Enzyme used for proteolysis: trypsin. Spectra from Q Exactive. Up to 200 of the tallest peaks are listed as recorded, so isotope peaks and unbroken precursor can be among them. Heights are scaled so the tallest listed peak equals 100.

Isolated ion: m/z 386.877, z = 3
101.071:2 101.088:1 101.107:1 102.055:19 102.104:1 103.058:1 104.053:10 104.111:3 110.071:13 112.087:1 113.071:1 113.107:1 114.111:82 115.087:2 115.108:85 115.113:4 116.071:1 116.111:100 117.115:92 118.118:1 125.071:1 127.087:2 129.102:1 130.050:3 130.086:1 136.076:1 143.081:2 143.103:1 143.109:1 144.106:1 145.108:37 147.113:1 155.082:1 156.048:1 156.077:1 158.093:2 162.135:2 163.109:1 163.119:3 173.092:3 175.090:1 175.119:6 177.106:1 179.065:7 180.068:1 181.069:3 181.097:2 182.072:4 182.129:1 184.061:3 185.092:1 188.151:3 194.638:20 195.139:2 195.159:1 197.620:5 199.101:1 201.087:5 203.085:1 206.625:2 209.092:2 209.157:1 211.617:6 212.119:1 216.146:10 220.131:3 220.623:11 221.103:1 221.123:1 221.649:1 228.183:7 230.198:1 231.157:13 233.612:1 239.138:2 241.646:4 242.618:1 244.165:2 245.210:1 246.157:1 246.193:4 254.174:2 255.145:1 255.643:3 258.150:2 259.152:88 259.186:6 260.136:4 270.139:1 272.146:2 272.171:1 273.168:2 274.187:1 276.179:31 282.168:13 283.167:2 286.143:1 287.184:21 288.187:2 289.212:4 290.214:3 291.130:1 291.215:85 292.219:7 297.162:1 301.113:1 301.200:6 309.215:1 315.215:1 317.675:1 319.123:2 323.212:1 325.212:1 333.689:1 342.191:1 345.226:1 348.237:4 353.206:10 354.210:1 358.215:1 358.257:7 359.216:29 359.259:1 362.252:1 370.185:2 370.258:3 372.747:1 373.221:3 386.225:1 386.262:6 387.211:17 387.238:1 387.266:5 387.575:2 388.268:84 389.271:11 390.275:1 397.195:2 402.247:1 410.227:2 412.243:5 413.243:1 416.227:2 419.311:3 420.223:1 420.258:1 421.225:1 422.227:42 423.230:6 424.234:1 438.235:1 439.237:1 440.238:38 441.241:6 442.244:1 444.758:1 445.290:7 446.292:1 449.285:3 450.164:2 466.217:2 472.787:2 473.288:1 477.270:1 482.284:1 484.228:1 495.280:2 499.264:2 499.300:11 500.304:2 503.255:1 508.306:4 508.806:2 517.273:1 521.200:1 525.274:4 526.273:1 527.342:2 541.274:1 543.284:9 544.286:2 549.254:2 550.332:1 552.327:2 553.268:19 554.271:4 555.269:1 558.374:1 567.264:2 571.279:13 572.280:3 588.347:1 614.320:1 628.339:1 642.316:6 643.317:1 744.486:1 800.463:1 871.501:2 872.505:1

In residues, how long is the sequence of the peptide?
8 residues long.

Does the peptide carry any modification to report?
Affirmative: an iTRAQ 4-plex tag on the N-terminus and an iTRAQ 4-plex tag on K8.

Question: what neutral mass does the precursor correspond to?
1157.609 Da, i.e. (m/z − 1.00728) × 3.

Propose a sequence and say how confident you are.
[+144.1021]-HASMAEPK[+144.1021] (99%)

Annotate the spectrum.
116.111: tag reporter
117.115: tag reporter
115.108: tag reporter
291.215: y1+
114.111: tag reporter
422.227: b3-H2O+
440.238: b3+
145.108: intact tag
194.638: y2++
553.268: b4-H2O+
102.055: Imm-E
282.168: b1+
110.071: Imm-H
571.279: b4+
499.300: y3-H2O+
220.623: b3++
353.206: b2+
104.053: Imm-M
543.284: a4+
292.219: y1+ M+1
642.316: b5+
423.230: b3-H2O+ M+1
441.241: b3+ M+1
211.617: b3-H2O++
201.087: internal AE
412.243: a3+
115.113: tag reporter
554.271: b4-H2O+ M+1
370.258: y2-H2O+
173.092: internal AE-CO
572.280: b4+ M+1
195.139: y2++ M+1
254.174: a1+
544.286: a4+ M+1
500.304: y3-H2O+ M+1
118.118: tag reporter M+1
221.123: b3++ M+1
274.187: y1-NH3+
286.143: b4++
354.210: b2+ M+1
643.317: b5+ M+1
325.212: a2+
175.090: internal MA-CO
203.085: internal MA
413.243: a3+ M+1
555.269: b4-H2O+ M+2
177.106: b2++
424.234: b3-H2O+ M+2
614.320: a5+
103.058: Imm-E M+1
212.119: b3-H2O++ M+1
442.244: b3+ M+2
588.347: y4+

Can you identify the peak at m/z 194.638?
The ion observed at m/z 194.638 is y2++. It represents the last 2 residues (PK), charge 2+.

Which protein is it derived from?
Beta-2-microglobulin (B2m, P01887), residues 104 to 111.